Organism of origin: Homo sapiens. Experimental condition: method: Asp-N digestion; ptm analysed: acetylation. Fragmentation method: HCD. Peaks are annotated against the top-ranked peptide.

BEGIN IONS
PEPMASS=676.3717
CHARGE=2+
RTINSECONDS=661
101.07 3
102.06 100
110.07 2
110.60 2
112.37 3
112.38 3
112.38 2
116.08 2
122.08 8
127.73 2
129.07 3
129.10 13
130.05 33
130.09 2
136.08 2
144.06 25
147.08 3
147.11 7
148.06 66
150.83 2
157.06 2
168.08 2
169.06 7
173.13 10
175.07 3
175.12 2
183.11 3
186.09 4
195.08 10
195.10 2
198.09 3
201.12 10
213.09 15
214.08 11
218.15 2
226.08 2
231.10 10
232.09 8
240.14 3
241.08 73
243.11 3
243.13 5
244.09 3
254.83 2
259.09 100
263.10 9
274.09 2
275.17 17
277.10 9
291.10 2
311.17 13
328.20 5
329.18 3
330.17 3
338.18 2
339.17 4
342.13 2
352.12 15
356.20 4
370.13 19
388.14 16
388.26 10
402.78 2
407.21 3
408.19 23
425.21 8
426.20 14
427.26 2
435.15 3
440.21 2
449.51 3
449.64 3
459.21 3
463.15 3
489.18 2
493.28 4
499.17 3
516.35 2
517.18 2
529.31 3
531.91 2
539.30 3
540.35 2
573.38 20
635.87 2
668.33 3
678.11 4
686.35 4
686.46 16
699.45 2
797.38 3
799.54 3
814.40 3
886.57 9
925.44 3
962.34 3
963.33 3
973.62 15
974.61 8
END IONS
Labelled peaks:
| m/z | ion |
|---|---|
| 147.11 | y1+ |
| 218.15 | y2+ |
| 275.17 | y3+ |
| 388.26 | y4+ |
| 516.35 | y5+ |
| 573.38 | y6+ |
| 686.46 | y7+ |
| 799.54 | y8+ |
| 886.57 | y9+ |
| 973.62 | y10+ |
| 175.07 | b2+ |
| 232.09 | b3+ |
| 129.10 | y1-H2O+ |
| 130.09 | y1-NH3+ |
| 201.12 | y2-NH3+ |
| 157.06 | b2-H2O+ |
| 214.08 | b3-H2O+ |
| 147.08 | a2+ |
Proposed sequence: SSGM[Oxidation]SSLLGKIGAK [confident, 99%]
Modifications: oxidation on M4
Chemical formula: C56H102N16O20S
Share of listed intensity explained: 17%
Bond coverage: 12 of 13
Protein match: Craniofacial development protein 1 (CFDP1, Q9UEE9)
Protein positions: 221-234
Residues whose order the peaks leave open: none